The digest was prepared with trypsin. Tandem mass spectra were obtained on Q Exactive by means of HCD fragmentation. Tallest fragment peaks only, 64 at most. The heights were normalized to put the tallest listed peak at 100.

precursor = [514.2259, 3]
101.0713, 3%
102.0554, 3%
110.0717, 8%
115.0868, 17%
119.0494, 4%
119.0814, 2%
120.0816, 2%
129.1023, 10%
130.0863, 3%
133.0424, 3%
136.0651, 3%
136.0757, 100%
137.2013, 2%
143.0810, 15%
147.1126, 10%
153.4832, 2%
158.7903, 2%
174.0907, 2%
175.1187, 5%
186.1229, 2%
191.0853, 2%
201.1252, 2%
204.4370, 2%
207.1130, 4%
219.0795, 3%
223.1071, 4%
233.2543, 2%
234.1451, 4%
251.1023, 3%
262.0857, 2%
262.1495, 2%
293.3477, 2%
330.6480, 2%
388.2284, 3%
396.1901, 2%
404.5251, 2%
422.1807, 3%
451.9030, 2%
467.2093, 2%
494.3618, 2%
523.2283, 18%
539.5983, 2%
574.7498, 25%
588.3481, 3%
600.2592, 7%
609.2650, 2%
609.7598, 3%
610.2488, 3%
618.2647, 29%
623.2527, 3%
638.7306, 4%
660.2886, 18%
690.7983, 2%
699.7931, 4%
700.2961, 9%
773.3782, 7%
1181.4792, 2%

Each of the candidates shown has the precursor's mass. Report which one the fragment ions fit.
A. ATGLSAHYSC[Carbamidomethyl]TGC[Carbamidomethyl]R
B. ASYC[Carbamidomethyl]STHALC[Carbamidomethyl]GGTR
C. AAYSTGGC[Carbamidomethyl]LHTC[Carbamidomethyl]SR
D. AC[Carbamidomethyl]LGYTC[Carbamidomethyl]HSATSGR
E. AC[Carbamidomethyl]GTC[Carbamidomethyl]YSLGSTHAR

Answer: C
The counts of b and y ions that match are 1 for A, 1 for B, 12 for C, 1 for D and 1 for E.

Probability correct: 0.99
Annotation:
175.1187	y1
262.1495	y2
422.1807	y3
523.2283	y4
660.2886	y5
330.6480	y5++
773.3782	y6
467.2093	y7++
574.7498	y10++
618.2647	y11++
699.7931	y12++
143.0810	b2
609.2650	y11-H2O++
609.7598	y11-NH3++
690.7983	y12-H2O++
115.0868	a2
223.1071	int YS-CO
251.1023	int YS
262.0857	int TC[Carbamidomethyl]
110.0717	immonium H
133.0424	immonium C(cam)
136.0757	immonium Y